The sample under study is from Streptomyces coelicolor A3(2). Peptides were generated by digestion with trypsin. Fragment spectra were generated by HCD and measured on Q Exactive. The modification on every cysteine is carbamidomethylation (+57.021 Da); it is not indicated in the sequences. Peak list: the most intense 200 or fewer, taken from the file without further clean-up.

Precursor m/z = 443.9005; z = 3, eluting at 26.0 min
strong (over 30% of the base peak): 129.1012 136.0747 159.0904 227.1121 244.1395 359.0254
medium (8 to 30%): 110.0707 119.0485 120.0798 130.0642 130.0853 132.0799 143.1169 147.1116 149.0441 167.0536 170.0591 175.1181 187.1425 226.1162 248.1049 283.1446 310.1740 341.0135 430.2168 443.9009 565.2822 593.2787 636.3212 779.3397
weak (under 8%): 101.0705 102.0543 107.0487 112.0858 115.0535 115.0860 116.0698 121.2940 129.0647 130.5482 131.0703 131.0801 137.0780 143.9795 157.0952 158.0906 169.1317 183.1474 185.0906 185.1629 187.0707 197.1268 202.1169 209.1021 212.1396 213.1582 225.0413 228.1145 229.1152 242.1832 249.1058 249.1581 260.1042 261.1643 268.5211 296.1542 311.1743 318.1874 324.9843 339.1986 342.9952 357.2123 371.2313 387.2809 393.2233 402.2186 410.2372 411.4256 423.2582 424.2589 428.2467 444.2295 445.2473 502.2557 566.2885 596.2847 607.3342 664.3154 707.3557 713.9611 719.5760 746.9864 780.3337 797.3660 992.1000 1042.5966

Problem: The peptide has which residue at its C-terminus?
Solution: Residue: lysine (K).

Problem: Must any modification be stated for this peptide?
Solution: The answer is no.

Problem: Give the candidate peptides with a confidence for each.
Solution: SRWYADKLYK (secure)

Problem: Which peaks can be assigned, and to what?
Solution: {"112.0858": "R-17 immonium", "129.1012": "y1-18", "130.0853": "y1-17", "136.0747": "Y immonium", "137.0780": "Y immonium+i", "147.1116": "y1", "159.0904": "W immonium", "227.1121": "b2-17", "228.1145": "b2-17+i", "244.1395": "b2", "310.1740": "y2", "311.1743": "y2+i", "357.2123": "internal-DKL", "402.2186": "a3", "423.2582": "y3", "428.2467": "internal-ADKL", "430.2168": "b3", "443.9009": "precursor(3+)", "565.2822": "a4", "566.2885": "a4+i", "593.2787": "b4", "636.3212": "a5", "664.3154": "b5", "779.3397": "b6"}

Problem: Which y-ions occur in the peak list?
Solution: y1, y2 and y3.

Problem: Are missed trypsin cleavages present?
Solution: Yes: after R2 and K7 (2 in all).